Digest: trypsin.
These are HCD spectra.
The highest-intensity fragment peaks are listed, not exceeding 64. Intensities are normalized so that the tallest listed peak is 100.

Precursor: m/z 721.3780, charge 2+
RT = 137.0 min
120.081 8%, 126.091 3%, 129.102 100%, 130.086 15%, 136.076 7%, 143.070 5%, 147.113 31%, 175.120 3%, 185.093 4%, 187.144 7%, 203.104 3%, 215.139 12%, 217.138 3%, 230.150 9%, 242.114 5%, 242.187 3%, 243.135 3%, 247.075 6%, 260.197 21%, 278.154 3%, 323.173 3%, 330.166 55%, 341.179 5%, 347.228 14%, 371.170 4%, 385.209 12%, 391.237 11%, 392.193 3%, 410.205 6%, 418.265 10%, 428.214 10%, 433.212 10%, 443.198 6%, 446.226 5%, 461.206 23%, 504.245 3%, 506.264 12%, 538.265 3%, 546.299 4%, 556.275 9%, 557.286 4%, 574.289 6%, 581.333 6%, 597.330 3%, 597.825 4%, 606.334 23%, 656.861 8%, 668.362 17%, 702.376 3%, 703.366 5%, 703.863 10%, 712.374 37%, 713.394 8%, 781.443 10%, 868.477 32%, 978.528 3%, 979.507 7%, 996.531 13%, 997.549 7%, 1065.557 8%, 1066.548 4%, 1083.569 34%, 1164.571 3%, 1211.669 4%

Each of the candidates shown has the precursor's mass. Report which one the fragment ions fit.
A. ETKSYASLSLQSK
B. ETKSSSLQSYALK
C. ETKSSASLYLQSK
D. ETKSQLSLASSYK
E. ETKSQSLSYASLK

ETKSQSLSYASLK, labeled E.

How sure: 0.99
Marked peaks:
129.102: y1-H2O
130.086: y1-NH3
136.076: Y immonium
147.113: y1
203.104: a2
230.150: int. TK
242.187: y2-H2O
260.197: y2
341.179: b3-H2O
347.228: y3
418.265: y4
428.214: b4-H2O
446.226: b4
556.275: b5-H2O
574.289: b5
581.333: y5
597.330: y11-H2O++
597.825: y11-NH3++
606.334: y11++
656.861: y12++
668.362: y6
712.374: precursor-H2O++
781.443: y7
868.477: y8
978.528: y9-H2O
979.507: y9-NH3
996.531: y9
1065.557: y10-H2O
1066.548: y10-NH3
1083.569: y10
1211.669: y11